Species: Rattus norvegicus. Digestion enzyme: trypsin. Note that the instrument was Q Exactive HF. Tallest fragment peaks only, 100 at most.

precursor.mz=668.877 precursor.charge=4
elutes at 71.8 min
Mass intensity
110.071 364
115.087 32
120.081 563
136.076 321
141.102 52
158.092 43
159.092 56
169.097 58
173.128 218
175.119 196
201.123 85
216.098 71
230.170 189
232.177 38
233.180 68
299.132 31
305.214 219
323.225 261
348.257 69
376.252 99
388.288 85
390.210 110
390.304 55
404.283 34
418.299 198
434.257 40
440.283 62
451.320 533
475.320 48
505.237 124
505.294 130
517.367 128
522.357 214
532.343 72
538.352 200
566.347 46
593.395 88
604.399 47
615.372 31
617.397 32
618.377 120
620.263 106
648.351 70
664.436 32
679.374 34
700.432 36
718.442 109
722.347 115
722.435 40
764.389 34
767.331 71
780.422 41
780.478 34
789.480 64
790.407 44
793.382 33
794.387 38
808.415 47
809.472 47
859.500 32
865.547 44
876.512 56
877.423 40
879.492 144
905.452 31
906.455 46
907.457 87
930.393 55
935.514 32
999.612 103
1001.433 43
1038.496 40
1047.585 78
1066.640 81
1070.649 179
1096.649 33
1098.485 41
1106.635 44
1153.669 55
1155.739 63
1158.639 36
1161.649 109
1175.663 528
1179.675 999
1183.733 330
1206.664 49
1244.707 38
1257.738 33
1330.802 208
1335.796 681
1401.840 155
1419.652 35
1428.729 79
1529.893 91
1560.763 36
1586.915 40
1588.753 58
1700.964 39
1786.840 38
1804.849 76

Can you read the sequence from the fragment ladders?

Charge 4+ and m/z 668.877 put the neutral mass of the precursor at 2671.479 Da.

y ladder, read from the C-terminal end, beginning with water plus a proton (19.018):
y1 451.320: +432.302 = K(+304.21)
y2 522.357: +71.037 = A
y3 593.395: +71.038 = A
y4 722.435: +129.040 = E
y5 809.472: +87.037 = S
Last y ion to MH+: 1863.01 = a gap that this step does not resolve

With a proton (1.007) as the starting point, the b ladder from the N-terminus reads:
b 999.612: +998.605 = a gap that this step does not resolve
b 1070.649: +71.037 = A
b 1183.733: +113.084 = L/I
b 1330.802: +147.069 = F
b 1401.840: +71.038 = A
b 1529.893: +128.053 = Q
b 1586.915: +57.022 = G
b 1700.964: +114.049 = N

Joining the ladders at b 1700.964 and y 809.472: 163.06 = Y

Partial sequence: <998.605>ALFAQGNYSEAAK(tmtpro). Mass does not tell L from I, so L stands for either.

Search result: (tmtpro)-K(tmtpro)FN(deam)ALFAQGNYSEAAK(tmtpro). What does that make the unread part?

998.605: (tmtpro)-K(tmtpro)FN(deam), 998.605 by calculation
Whole peptide: calculated 2671.479 Da, measured 2671.479.

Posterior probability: 0.98
Matched peaks: 451.320 = y1; 522.357 = y2; 593.395 = y3; 722.435 = y4; 809.472 = y5; 999.612 = b3; 1070.649 = b4; 1183.733 = b5; 1330.802 = b6; 1401.840 = b7; 1529.893 = b8; 1586.915 = b9; 1700.964 = b10; 1155.739 = a5; 120.081 = imm(F); 136.076 = imm(Y); 305.214 = tag ion